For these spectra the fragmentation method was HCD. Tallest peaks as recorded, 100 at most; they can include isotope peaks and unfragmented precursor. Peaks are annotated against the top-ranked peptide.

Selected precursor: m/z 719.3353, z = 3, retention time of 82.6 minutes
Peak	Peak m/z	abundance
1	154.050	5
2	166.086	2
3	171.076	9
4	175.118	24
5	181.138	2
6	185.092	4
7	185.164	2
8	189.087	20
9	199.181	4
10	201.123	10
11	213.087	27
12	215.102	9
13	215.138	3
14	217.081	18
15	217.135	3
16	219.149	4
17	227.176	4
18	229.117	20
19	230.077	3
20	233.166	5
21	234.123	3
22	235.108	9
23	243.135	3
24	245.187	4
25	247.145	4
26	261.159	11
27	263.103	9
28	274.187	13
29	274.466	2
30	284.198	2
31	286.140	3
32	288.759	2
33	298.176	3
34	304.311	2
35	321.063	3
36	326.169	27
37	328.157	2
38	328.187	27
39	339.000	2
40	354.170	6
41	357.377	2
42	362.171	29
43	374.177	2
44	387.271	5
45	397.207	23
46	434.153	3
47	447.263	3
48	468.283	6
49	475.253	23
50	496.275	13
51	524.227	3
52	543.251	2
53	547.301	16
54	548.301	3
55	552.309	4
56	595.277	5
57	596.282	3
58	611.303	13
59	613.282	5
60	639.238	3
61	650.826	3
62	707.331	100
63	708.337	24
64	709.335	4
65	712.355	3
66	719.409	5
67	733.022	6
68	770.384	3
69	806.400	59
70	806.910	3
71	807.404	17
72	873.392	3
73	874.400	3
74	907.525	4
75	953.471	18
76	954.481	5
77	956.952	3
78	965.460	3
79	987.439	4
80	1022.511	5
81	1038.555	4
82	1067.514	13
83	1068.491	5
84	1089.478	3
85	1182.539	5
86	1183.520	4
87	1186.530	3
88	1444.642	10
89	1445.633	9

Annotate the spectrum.
y1 +R at 175.12, y2 +V at 274.19, y3 +L at 387.27, y4 +C[Carbamidomethyl] at 547.30, y5 +C[Carbamidomethyl] at 707.33, y5 2+ at 354.17, y6 +V at 806.40, y7 +F at 953.47, y8 +N at 1067.51, y9 +D at 1182.54, y11 +DF at 1444.64, b2 +SE at 217.08, b6 at 613.28, b7 +V at 712.36, b10 +DFD at 1089.48, b5-H2O at 524.23, b6-H2O at 595.28, a2 at 189.09, a3 at 286.14, internal PD-CO at 185.09, internal DL-CO at 201.12, internal PD at 213.09, internal VD at 215.10, internal FV-CO at 219.15, internal DL at 229.12, internal DN at 230.08, internal DF-CO at 235.11, internal FV at 247.15, internal DF at 263.10, internal LAV at 284.20, internal PDL at 326.17, internal VDF at 362.17, internal PDLA at 397.21, internal C[Carbamidomethyl]C[Carbamidomethyl]L at 434.15, internal PDLAV at 496.28, internal PDLAVD at 611.30, y4 iso1 at 548.30, b6-H2O iso1 at 596.28, y5 iso1 at 708.34, y5 iso2 at 709.34, y6 iso1 at 807.40, y7 iso1 at 954.48, y11 iso1 at 1445.63

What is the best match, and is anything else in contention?
SEPDLAVDFDNFVC[Carbamidomethyl]C[Carbamidomethyl]LVR 99%

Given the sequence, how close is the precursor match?
Calculated m/z: 719.3311; error: +5.9 ppm.

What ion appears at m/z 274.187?
m/z 274.187 = y2; the last 2 residues (VR), charge 1+.

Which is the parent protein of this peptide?
Calpain-1 catalytic subunit (CAPN1, P07384), residues 664 to 681.

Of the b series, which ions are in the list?
b2, b6, b7 and b10.